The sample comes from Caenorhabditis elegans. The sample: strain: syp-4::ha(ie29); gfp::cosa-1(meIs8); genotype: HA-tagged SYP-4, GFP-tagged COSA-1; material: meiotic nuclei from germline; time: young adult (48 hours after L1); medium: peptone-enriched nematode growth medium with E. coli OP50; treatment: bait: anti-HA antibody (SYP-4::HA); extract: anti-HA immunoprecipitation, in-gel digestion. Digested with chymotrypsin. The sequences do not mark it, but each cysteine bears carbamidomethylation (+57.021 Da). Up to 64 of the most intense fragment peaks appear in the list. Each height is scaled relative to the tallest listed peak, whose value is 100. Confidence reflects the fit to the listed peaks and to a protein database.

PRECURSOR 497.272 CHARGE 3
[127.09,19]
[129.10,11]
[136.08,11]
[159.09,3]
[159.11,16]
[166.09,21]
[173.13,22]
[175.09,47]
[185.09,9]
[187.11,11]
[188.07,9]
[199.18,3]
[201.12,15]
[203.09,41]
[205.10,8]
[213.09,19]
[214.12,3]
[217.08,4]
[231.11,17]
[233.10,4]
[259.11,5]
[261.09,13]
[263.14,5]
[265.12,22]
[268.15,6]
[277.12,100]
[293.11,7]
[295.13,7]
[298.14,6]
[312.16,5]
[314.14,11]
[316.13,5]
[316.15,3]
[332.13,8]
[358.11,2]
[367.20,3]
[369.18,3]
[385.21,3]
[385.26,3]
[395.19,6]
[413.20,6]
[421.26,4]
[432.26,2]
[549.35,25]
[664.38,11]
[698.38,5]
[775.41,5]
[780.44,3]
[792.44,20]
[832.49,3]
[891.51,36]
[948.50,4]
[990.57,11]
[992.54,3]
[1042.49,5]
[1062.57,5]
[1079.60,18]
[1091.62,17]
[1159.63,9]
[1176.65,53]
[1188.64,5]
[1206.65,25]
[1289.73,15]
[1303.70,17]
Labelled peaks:
* 891.51 = y7
* 549.35 = y4
* 1206.65 = y10
* 166.09 = y1
* 792.44 = y6
* 1091.62 = y9
* 1303.70 = y11
* 159.11 = a2
* 664.38 = y5
* 314.14 = int PDT
* 990.57 = y8
* 187.11 = b2
* 298.14 = int DTV-H2O
* 413.20 = int PDTV
* 1188.64 = y10-H2O
* 775.41 = y6-NH3
* 421.26 = y3
* 316.15 = int DTV
Candidates: {"VSPDTVVQDKRVF": "99%"}
Modified residues: none; Elemental formula: C66H108N18O21; Calculated mass: 1488.7936 Da; Bonds covered: 10 of 12; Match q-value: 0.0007; Protein: 6-phosphogluconate dehydrogenase, decarboxylating (T25B9.9, Q17761); Protein's organism: Caenorhabditis elegans; Observed mass: 1488.794 Da